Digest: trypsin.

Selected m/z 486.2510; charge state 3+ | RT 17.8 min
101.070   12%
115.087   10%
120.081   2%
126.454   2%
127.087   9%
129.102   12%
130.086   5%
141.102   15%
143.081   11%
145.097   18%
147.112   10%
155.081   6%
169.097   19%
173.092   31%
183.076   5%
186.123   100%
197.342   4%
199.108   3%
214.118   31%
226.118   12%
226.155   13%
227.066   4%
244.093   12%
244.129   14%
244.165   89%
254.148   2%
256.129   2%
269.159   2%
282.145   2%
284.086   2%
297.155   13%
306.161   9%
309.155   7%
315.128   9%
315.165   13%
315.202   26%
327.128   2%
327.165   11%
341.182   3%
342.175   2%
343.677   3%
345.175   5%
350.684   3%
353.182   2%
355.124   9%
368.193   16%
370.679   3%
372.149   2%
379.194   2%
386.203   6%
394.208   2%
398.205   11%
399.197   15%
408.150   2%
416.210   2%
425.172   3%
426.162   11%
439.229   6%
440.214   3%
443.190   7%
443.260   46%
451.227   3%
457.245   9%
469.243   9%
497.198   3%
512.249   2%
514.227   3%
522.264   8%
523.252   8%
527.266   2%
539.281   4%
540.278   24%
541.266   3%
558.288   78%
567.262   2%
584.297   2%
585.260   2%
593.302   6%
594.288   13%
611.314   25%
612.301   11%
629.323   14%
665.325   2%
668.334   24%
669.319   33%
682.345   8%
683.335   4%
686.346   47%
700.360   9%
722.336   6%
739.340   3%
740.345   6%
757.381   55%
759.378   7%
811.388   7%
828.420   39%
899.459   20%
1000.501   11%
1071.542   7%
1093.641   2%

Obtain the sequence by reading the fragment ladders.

The precursor m/z of 486.2510 at charge 3+ translates to a neutral mass of 1455.731 Da.

Series: y; read from: C-terminus; start: water plus a proton (19.018):
y1 147.112: +128.094 = K
y2 244.165: +97.053 = P
y3 315.202: +71.037 = A
y? 443.260: +128.058 = possibly Q, or A + G
y? 686.346: +243.086 = possibly D + Q, or E + N, or G + W
y? 757.381: +71.035 = A
y? 828.420: +71.039 = A
y? 1000.501: +172.081 = possibly A + T
y? 1071.542: +71.041 = A
From the last y ion to the whole peptide (MH+): 385.20 = a gap of unknown composition

Beginning at a proton (1.007), read the b ions from the N-terminus:
b2 214.118: +213.111 = possibly G + R, or N + V
b3 315.165: +101.047 = T
b4 386.203: +71.038 = A
b5 457.245: +71.042 = A
b6 558.288: +101.043 = T
b7 629.323: +71.035 = A
b8 700.360: +71.037 = A
b10 899.459: +199.099 = possibly A + Q

Across the two ladders, b 899.459 to the complement of y 686.346: 128.06 = Q
Across the two ladders, b 899.459 to the complement of y 443.260: 115.03 = D

That gives [213.111 Da]TAATAAAQD[128.058 Da]APK; these steps do not settle the rest.

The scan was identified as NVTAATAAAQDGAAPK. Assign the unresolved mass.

NV accounts for the 213.111 gap (calc. 213.111).
GA accounts for the 128.058 gap (calc. 128.059).
Total: 1455.732 Da calculated, 1455.731 Da from the precursor.

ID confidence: 0.99
Fragment matches:
186.123 → a2
244.165 → y2
558.288 → b6
757.381 → y8
686.346 → y7
443.260 → y5
828.420 → y9
669.319 → y7-NH3
173.092 → int. TA
214.118 → b2
315.202 → y3
611.314 → b7-H2O
540.278 → b6-H2O
668.334 → y7-H2O
899.459 → b10
169.097 → int. AP
145.097 → int. TA-CO
368.193 → b4-H2O
141.102 → int. AP-CO
629.323 → b7
244.129 → int. TAA
297.155 → b3-H2O
226.155 → y2-H2O
315.165 → b3
226.118 → int. TAA-H2O
244.093 → int. QD
101.070 → immonium Q
129.102 → y1-H2O
1000.501 → y11
143.081 → int. AA
612.301 → b7-NH3
147.112 → y1
115.087 → int. AA-CO
457.245 → b5
700.360 → b8
315.128 → int. AQD
682.345 → b8-H2O
811.388 → y9-NH3
1071.542 → y12
386.203 → b4
155.081 → int. TA-H2O
439.229 → b5-H2O
130.086 → y1-NH3
345.175 → int. TAAT
683.335 → b8-NH3
440.214 → b5-NH3
343.677 → y7++
541.266 → b6-NH3
370.679 → y8-NH3++
527.266 → y12-H2O++
372.149 → int. AQDG
379.194 → y8++
342.175 → int. AAAQ